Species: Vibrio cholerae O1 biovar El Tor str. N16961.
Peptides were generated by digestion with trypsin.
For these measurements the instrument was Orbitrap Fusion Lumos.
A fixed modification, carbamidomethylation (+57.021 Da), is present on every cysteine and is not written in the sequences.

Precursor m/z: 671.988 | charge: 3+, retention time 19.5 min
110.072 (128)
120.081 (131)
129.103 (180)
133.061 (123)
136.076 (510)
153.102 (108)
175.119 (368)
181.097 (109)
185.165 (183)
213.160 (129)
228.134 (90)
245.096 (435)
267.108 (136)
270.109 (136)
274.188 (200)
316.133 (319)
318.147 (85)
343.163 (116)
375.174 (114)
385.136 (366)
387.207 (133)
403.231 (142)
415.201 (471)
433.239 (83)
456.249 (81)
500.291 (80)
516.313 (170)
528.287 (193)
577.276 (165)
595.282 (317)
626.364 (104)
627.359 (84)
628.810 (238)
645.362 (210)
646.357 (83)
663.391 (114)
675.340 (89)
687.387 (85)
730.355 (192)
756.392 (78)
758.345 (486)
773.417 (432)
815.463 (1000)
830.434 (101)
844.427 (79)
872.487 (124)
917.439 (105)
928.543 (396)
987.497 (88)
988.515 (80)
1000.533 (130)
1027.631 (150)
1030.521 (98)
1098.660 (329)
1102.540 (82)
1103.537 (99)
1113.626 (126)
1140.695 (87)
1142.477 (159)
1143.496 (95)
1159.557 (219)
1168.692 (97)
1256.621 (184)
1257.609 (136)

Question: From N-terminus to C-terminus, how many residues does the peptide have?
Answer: A total of 18 residues.

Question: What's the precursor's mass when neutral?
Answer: 2012.942 Da, calculated as (m/z − 1.00728) × 3.

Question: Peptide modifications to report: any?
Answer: No modification to report.

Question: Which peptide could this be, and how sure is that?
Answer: HEIGSAYPGDDVQEIEVR, probability 99%

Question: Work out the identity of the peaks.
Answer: 136.08 (Y immonium), 758.35 (b7+), 773.42 (y6+), 175.12 (y1+), 385.14 (internal PGDD), 595.28 (b6+), 628.81 (y11++), 1159.56 (y10+), 645.36 (y5+), 274.19 (y2+), 730.36 (a7+), 1256.62 (y11+), 516.31 (y4+), 577.28 (b6-H2O+), 1142.48 (b11+), 403.23 (y3+), 270.11 (internal PGD), 267.11 (b2+), 387.21 (y6++), 110.07 (H immonium), 872.49 (y7+), 343.16 (internal DVQ), 1103.54 (y9+ 13C), 987.50 (y8+), 318.15 (internal YPG), 627.36 (y5-H2O+), 1102.54 (y9+), 756.39 (y6-NH3+)

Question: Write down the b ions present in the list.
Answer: b2, b6, b7 and b11.

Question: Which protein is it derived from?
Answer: Cell shape-determining protein MreB (mreB, H9L4S9), residues 220 to 237.

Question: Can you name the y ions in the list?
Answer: y1, y2, y3, y4, y5, y6, y7, y8, y9, y10 and y11.